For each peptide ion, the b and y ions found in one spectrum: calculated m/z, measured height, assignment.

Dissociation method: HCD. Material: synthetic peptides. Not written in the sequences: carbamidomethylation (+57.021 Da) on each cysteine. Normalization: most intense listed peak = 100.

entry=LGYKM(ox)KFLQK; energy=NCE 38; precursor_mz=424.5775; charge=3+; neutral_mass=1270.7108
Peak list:
147.113|100.0 [y1+]
171.113|23.9 [b2+]
275.171|39.1 [y2+]
388.255|50.0 [y3+]
405.731|2.2 [y6++]
442.739|4.3 [b7++]
462.271|6.5 [b4+]
469.778|15.2 [y7++]
535.324|65.2 [y4+]
551.310|10.9 [y8++]
579.821|6.5 [y9++]
663.419|41.3 [y5+]
737.401|4.3 [b6+]
810.454|21.7 [y6+]
884.470|6.5 [b7+]
938.549|4.3 [y7+]

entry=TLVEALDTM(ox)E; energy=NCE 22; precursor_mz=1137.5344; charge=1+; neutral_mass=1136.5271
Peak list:
215.139|3.0 [b2+]
295.096|10.0 [y2+]
314.207|5.0 [b3+]
396.144|14.0 [y3+]
443.250|10.0 [b4+]
511.170|16.0 [y4+]
514.287|51.0 [b5+]
624.255|59.0 [y5+]
627.371|82.0 [b6+]
695.292|55.0 [y6+]
742.398|80.0 [b7+]
824.334|42.0 [y7+]
843.446|100.0 [b8+]
923.403|27.0 [y8+]
990.481|55.0 [b9+]

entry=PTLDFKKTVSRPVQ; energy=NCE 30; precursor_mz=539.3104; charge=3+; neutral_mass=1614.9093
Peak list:
147.076|36.0 [y1+]
199.108|28.0 [b2+]
312.192|3.0 [b3+]
343.198|6.0 [y3+]
415.742|21.0 [b7++]
427.219|21.0 [b4+]
457.775|16.0 [y8++]
466.266|8.0 [b8++]
499.299|2.0 [y4+]
515.800|6.0 [b9++]
521.822|6.0 [y9++]
574.287|5.0 [b5+]
586.331|33.0 [y5+]
595.356|27.0 [y10++]
637.367|4.0 [b11++]
652.870|20.0 [y11++]
685.399|27.0 [y6+]
702.382|8.0 [b6+]
709.412|64.0 [y12++]
735.427|10.0 [b13++]
759.936|100.0 [y13++]
786.447|56.0 [y7+]
830.477|3.0 [b7+]
914.542|22.0 [y8+]
1042.637|2.0 [y9+]

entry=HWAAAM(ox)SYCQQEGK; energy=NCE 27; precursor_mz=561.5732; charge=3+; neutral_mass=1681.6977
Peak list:
147.113|3.0 [y1+]
204.134|22.0 [y2+]
269.132|3.0 [b5++]
295.151|2.0 [y5++]
324.146|9.0 [b2+]
333.177|11.0 [y3+]
342.650|34.0 [b6++]
375.166|11.0 [y6++]
386.166|13.0 [b7++]
395.183|4.0 [b3+]
456.698|9.0 [y7++]
461.235|10.0 [y4+]
466.220|14.0 [b4+]
467.697|3.0 [b8++]
500.214|4.0 [y8++]
537.257|73.0 [b5+]
547.713|3.0 [b9++]
573.731|5.0 [y9++]
589.294|19.0 [y5+]
611.742|1.0 [b10++]
675.771|2.0 [b11++]
684.292|25.0 [b6+]
740.293|2.0 [b12++]
749.325|100.0 [y6+]
771.324|34.0 [b7+]
773.327|2.0 [y13++]
912.388|20.0 [y7+]
934.388|11.0 [b8+]
999.420|35.0 [y8+]
1094.418|4.0 [b9+]
1222.477|1.0 [b10+]

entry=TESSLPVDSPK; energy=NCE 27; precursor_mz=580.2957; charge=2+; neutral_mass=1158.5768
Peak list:
231.098|59.0 [b2+]
244.166|4.0 [y2+]
318.130|8.0 [b3+]
321.676|3.0 [y6++]
331.198|7.0 [y3+]
378.219|1.0 [y7++]
405.162|4.0 [b4+]
446.225|4.0 [y4+]
518.246|4.0 [b5+]
545.293|2.0 [y5+]
642.346|80.0 [y6+]
755.430|12.0 [y7+]
842.462|18.0 [y8+]
929.494|100.0 [y9+]
1058.536|2.0 [y10+]

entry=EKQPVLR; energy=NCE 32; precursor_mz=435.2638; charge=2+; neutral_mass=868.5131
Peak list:
175.119|36.0 [y1+]
258.145|12.0 [b2+]
288.203|7.0 [y2+]
370.742|3.0 [y6++]
386.203|12.0 [b3+]
387.271|5.0 [y3+]
484.324|100.0 [y4+]
612.383|34.0 [y5+]

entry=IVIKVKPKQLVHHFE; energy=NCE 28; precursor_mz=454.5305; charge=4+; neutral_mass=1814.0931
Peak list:
148.060|21.0 [y1+]
213.160|24.0 [b2+]
285.127|2.0 [y4++]
295.129|13.0 [y2+]
334.661|2.0 [y5++]
341.255|4.0 [b6++]
378.873|3.0 [y9+++]
432.188|9.0 [y3+]
454.594|21.0 [y11+++]
497.293|25.0 [y12+++]
507.664|8.0 [b13+++]
517.858|4.0 [b9++]
534.987|100.0 [y13+++]
553.407|2.0 [b5+]
556.687|3.0 [b14+++]
567.806|18.0 [y9++]
568.010|63.0 [y14+++]
569.247|11.0 [y4+]
574.400|4.0 [b10++]
631.854|10.0 [y10++]
668.315|5.0 [y5+]
681.388|33.0 [y11++]
692.464|8.0 [b12++]
745.436|34.0 [y12++]
781.399|5.0 [y6+]
801.978|3.0 [y13++]
909.458|2.0 [y7+]
1134.605|4.0 [y9+]

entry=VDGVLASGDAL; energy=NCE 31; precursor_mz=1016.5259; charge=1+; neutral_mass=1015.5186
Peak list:
203.139|7.0 [y2+]
215.103|5.0 [b2+]
272.124|100.0 [b3+]
318.166|3.0 [y3+]
371.193|47.0 [b4+]
375.187|4.0 [y4+]
462.219|14.0 [y5+]
484.277|19.0 [b5+]
533.257|20.0 [y6+]
555.314|17.0 [b6+]
642.346|5.0 [b7+]
646.341|16.0 [y7+]
699.367|2.0 [b8+]
814.394|13.0 [b9+]
885.431|6.0 [b10+]

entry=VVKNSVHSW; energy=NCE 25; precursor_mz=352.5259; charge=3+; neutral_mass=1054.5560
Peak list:
199.144|8.0 [b2+]
205.097|14.0 [y1+]
292.129|26.0 [y2+]
308.148|2.0 [y5++]
382.724|4.0 [b7++]
426.240|3.0 [b8++]
429.217|59.0 [y7++]
441.282|2.0 [b4+]
478.751|100.0 [y8++]
528.257|3.0 [y4+]
528.314|3.0 [b5+]
615.289|12.0 [y5+]
627.382|2.0 [b6+]
729.331|56.0 [y6+]
857.426|7.0 [y7+]

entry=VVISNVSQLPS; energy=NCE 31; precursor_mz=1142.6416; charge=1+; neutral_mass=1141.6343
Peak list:
199.144|32.0 [b2+]
203.103|31.0 [y2+]
312.228|33.0 [b3+]
316.187|4.0 [y3+]
399.260|14.0 [b4+]
513.303|86.0 [b5+]
612.372|100.0 [b6+]
699.404|17.0 [b7+]
827.462|45.0 [b8+]
940.546|43.0 [b9+]

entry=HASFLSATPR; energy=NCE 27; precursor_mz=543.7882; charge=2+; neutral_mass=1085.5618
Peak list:
175.119|2.0 [y1+]
209.103|79.0 [b2+]
272.172|5.0 [y2+]
296.135|7.0 [b3+]
373.219|2.0 [y3+]
443.204|5.0 [b4+]
444.257|3.0 [y4+]
531.289|17.0 [y5+]
556.288|6.0 [b5+]
643.320|1.0 [b6+]
644.373|12.0 [y6+]
714.357|1.0 [b7+]
791.441|17.0 [y7+]
815.405|3.0 [b8+]
878.473|100.0 [y8+]
949.510|44.0 [y9+]

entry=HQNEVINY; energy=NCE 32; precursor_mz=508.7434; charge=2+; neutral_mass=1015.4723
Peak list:
182.081|66.0 [y1+]
266.125|33.0 [b2+]
296.124|29.0 [y2+]
380.168|13.0 [b3+]
509.210|73.0 [b4+]
608.279|100.0 [b5+]
721.363|27.0 [b6+]
835.406|21.0 [b7+]

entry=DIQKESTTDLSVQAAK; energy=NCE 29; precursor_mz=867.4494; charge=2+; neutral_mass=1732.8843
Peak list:
147.113|20.0 [y1+]
218.150|20.0 [y2+]
229.118|29.0 [b2+]
289.187|33.0 [y3+]
357.177|33.0 [b3+]
417.246|32.0 [y4+]
485.272|12.0 [b4+]
516.314|14.0 [y5+]
603.346|24.0 [y6+]
614.314|42.0 [b5+]
689.365|47.0 [y13++]
701.346|18.0 [b6+]
716.430|29.0 [y7+]
753.394|33.0 [y14++]
758.878|9.0 [b14++]
802.394|7.0 [b7+]
809.936|16.0 [y15++]
831.457|22.0 [y8+]
1018.469|17.0 [b9+]
1033.552|31.0 [y10+]
1120.584|95.0 [y11+]
1131.553|7.0 [b10+]
1218.585|6.0 [b11+]
1249.627|100.0 [y12+]
1377.722|33.0 [y13+]